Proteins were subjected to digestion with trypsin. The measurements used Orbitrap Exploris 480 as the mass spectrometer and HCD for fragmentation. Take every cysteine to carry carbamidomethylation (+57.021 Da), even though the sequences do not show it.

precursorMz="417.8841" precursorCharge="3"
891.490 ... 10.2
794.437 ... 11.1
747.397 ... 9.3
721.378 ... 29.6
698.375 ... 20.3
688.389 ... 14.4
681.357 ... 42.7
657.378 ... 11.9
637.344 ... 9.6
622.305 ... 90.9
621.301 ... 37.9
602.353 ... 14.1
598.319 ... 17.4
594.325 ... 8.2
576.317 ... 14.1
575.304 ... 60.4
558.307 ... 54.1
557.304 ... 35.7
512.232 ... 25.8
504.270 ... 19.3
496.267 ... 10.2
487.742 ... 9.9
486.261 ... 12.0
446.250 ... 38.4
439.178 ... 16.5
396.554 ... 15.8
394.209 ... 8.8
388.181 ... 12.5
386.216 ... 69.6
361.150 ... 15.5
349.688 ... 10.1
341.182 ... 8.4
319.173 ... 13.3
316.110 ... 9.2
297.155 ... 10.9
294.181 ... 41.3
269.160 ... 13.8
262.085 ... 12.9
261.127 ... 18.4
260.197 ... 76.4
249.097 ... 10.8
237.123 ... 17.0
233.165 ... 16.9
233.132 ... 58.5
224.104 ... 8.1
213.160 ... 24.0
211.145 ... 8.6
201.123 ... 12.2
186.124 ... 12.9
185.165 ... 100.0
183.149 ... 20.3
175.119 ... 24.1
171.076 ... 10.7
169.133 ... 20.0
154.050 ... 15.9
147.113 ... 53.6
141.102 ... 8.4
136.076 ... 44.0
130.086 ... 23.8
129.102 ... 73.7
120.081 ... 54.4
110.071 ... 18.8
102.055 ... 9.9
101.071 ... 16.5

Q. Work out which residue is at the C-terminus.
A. K, that is, lysine.

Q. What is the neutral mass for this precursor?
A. 1250.630 Da. Working: subtract the proton mass 1.00728 from the m/z, then multiply by 3.

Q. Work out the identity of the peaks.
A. 129.102 -> y1-18, 120.081 -> imm F, 147.113 -> y1, 681.357 -> y6, 294.181 -> y2, 446.250 -> y8^2, 130.086 -> y1-17, 598.319 -> int(PISGKD), 396.554 -> p-64^3, 361.150 -> b3, 576.317 -> y5-18, 262.085 -> b2, 388.181 -> int(SGKD), 794.437 -> y7, 297.155 -> b3-64, 891.490 -> y8, 394.209 -> b4-64, 341.182 -> y6^2, 594.325 -> y5

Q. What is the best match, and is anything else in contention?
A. {"M[+15.9949]NVPISGKDFK": "secure, 99%"}

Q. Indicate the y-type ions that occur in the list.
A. y1, y2, y5, y6, y7 and y8.

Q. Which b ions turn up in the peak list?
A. b2 and b3.

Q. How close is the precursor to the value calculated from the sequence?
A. The mass error is -1.9 ppm, as the calculated m/z is 417.8849.

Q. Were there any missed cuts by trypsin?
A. It contains 1, located after K8.